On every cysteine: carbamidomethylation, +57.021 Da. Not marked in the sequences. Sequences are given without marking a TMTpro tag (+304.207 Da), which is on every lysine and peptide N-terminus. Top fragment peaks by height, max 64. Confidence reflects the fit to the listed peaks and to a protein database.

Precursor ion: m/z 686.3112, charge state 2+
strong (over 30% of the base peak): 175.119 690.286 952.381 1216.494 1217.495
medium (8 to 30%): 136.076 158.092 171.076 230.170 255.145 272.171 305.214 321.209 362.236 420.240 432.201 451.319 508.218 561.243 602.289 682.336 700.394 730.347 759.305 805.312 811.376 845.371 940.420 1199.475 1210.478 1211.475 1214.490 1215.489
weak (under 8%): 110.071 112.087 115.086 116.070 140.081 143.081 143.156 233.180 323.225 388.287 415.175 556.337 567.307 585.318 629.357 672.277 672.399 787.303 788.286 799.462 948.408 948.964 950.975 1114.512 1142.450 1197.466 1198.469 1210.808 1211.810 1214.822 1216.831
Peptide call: DFN(deam)EECPR
Est. probability: 99%
Other candidates: none found
Formula: C51[13C]7H87N13[15N]2O21S
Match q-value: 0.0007
Protein match: Scaffold protein ILK (ILK, Q13418)
Organism: Homo sapiens
Neutral mass: 1370.608 Da
Identified fragments:
175.119	y1
272.171	y2
432.201	y3
561.243	y4
690.286	y5
805.312	y6
952.381	y7
420.240	b1
567.307	b2
682.336	b3
811.376	b4
940.420	b5
158.092	y1-NH3
255.145	y2-NH3
415.175	y3-NH3
672.277	y5-H2O
787.303	y6-H2O
788.286	y6-NH3
112.087	immonium R-NH3
305.214	cleaved tag

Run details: Species sampled: Homo sapiens. Enzymatic digestion was performed using trypsin. Run on Orbitrap Exploris 480, fragmented with HCD.